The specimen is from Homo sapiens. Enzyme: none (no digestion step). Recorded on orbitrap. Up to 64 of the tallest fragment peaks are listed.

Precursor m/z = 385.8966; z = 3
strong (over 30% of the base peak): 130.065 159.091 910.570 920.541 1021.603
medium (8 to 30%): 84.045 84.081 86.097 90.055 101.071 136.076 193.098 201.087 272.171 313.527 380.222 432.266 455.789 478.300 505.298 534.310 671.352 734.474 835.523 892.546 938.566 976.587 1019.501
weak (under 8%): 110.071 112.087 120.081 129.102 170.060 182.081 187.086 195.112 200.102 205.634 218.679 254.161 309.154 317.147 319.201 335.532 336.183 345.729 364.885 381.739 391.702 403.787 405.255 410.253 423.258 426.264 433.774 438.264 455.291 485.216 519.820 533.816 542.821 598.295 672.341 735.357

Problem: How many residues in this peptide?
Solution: The peptide has 9 residues.

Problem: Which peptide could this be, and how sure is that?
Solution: RPRIKTWQA
Assignment confidence: very high, 98%

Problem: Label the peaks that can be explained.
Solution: 90.06 [y1+] | 254.16 [b2+] | 205.63 [b3++] | 938.57 [b7+] | 533.82 [b8++] | 200.10 [y2-H2O+] | 201.09 [y2-NH3+] | 734.47 [b6-H2O+] | 910.57 [a7+] | 380.22 [prec-NH3+++] | 84.05 [Q-NH3 immonium] | 84.08 [K-NH3 immonium] | 86.10 [L/I immonium] | 101.07 [Q immonium] | 112.09 [R-NH3 immonium] | 159.09 [W immonium]

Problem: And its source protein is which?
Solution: Protein mono-ADP-ribosyltransferase PARP14 (PARP14, Q460N5), residues 377 to 385.

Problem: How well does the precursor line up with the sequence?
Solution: theoretical_mz=385.8964; error=+0.6 ppm.

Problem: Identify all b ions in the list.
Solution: b2, b3, b7 and b8.

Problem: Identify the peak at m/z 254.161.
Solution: Identity of m/z 254.161: b2+ - the first 2 residues (RP), charge 1+.